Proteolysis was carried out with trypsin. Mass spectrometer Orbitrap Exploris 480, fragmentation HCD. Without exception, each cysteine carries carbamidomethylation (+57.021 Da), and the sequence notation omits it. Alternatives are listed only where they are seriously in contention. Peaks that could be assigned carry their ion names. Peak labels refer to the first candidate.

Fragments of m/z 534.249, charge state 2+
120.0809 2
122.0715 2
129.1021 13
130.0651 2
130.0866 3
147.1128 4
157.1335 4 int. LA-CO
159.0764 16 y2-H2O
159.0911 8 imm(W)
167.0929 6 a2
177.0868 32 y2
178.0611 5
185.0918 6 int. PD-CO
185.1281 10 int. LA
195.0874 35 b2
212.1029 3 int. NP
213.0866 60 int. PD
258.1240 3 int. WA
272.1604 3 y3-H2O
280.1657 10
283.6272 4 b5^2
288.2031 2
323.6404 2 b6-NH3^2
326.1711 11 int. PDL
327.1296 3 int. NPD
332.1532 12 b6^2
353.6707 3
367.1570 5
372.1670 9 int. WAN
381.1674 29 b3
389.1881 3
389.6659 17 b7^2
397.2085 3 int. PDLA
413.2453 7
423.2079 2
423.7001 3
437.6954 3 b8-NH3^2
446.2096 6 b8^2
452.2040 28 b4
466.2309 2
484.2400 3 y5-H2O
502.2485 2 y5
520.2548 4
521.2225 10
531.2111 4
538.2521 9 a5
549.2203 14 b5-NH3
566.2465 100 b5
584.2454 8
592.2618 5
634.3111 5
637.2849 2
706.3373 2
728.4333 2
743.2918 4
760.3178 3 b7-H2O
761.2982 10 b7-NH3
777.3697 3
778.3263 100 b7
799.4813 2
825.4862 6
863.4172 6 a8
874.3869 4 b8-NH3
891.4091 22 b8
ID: GHWANPDLAS
Probability correct: 99%
Modifications: none
Molecular formula: C47H66N14O15
Calculated monoisotopic mass: 1066.4832 Da
Cleavages seen: 7 of 9
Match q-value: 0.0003
Observed mass: 1066.483 Da
Specificity: one end was not made by the enzyme
Residues whose order the peaks leave open: G1-H2, A9-S10